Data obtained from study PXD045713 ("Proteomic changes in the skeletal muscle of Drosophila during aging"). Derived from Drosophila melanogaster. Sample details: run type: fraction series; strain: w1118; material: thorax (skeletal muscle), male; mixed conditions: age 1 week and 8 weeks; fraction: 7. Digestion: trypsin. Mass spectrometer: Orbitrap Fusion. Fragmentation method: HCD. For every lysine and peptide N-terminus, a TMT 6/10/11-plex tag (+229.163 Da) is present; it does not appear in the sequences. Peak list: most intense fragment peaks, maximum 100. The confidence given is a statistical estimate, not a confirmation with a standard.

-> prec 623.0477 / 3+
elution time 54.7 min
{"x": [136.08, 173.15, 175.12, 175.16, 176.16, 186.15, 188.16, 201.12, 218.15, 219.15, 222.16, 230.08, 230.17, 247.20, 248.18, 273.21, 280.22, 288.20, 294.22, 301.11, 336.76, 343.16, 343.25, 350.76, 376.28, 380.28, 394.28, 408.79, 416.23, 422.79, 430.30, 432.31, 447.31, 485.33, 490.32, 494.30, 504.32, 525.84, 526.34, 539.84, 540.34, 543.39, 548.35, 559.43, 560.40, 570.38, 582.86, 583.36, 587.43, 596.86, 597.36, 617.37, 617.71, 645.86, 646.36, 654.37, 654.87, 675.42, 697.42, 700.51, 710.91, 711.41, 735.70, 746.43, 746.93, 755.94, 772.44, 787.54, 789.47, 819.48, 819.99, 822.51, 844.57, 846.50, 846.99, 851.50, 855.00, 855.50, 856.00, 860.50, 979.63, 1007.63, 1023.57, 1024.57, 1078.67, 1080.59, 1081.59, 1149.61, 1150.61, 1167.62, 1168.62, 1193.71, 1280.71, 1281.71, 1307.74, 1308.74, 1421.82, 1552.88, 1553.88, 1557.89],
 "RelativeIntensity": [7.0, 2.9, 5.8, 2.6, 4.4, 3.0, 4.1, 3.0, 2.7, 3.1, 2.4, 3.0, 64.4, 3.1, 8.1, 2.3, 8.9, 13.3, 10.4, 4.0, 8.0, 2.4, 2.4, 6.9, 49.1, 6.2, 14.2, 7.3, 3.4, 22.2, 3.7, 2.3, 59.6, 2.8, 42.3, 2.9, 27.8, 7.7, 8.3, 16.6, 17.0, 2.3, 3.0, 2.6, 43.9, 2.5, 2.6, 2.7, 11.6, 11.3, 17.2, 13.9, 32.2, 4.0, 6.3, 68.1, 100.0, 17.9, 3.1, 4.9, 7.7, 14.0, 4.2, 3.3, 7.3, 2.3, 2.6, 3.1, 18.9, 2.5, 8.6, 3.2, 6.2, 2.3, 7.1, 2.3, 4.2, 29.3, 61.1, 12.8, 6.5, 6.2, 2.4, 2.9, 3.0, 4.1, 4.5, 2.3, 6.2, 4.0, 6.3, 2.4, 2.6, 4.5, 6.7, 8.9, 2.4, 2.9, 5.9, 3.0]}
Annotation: b8++ isotope at 654.87; b8++ at 654.37; intact tag at 230.17; y2 at 447.31; y1 at 376.28; y3 at 560.40; b5++ at 504.32; b4++ at 422.79; y5 at 789.47; y4 at 675.42; b6++ isotope at 540.34; b6++ at 539.84; b3++ at 394.28; p-NH3+++ at 617.37; y6 at 860.50; b1 at 587.43; b7++ at 596.86; b1++ at 294.22; b8 isotope at 1308.74; b9++ at 710.91; imm Y at 136.08; b2++ at 350.76; b8 at 1307.74; a5 at 979.63; b4 at 844.57; b5 at 1007.63; b2 at 700.51; y8 isotope at 1081.59; y8 at 1080.59; int. AND at 301.11; y9 at 1167.62; b8-NH3++ at 645.86; b10++ at 746.43; b3 at 787.54; b6 at 1078.67; int. LS at 201.12; int. ND at 230.08; y7 isotope at 1024.57; y5-NH3 at 772.44; y10 at 1280.71; a1 at 559.43; y7 at 1023.57; int. NDL at 343.16; y9-H2O at 1149.61
Best candidate: KLSGYANDLAK
Confidence: near certain, 99%
Formula: C76[13C]12H146N17[15N]3O23 | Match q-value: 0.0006 | From protein: Ferritin light chain (Fer2LCH, Q9VA83) | Protein positions: 196-206 | Precursor neutral mass: 1866.121 Da